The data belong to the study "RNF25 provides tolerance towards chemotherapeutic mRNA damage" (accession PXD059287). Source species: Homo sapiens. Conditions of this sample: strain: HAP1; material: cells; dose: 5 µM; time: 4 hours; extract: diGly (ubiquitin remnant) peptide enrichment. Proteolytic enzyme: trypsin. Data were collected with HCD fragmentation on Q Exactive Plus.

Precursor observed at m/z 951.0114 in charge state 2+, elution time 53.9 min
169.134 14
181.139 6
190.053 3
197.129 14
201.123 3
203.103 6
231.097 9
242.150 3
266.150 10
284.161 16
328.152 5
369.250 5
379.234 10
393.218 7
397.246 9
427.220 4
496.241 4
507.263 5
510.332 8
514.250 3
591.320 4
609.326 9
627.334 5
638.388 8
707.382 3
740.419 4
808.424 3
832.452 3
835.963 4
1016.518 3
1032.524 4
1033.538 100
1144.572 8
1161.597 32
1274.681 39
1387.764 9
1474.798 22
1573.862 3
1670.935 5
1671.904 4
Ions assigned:
  181.14 y1 +R(+6)
  393.22 y3 +PD
  507.26 y4 +N
  707.38 y6 +TV
  808.42 y7 +T
  1033.54 y9 +PQ
  1161.60 y10 +Q
  1274.68 y11 +L
  1387.76 y12 +I
  1474.80 y13 +S
  1573.86 y14 +V
  835.96 y15 2+ +P
  231.10 b2 +TE
  328.15 b3 +P
  427.22 b4 +V
  514.25 b5 +S
  627.33 b6 +I
  740.42 b7 +L
  1016.52 y9-NH3
  1144.57 y10-NH3
  496.24 b5-H2O
  609.33 b6-H2O
  203.10 a2
  169.13 internal PV-CO
  197.13 internal PV
  201.12 internal SI
  242.15 internal LQ
  266.15 internal PVS-H2O
  284.16 internal PVS
  397.25 internal PVSI
  510.33 internal PVSIL
  638.39 internal PVSILQ
Call: TEPVSILQPQTTVNPDR(+6)
Est. probability: 99%
Alternative assignments: n/a
Chemical formula: C75[13C]6H135N23O29
Calculated monoisotopic mass: 1899.9997 Da
Precursor mass error: +4.5 ppm
Matched intensity: 91%
Cleavages seen: 12 of 16
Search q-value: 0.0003
Organism: Homo sapiens
Precursor neutral mass: 1900.008 Da
Residues whose order the peaks leave open: T1-E2, P9-Q10, T12-V13, P15-D16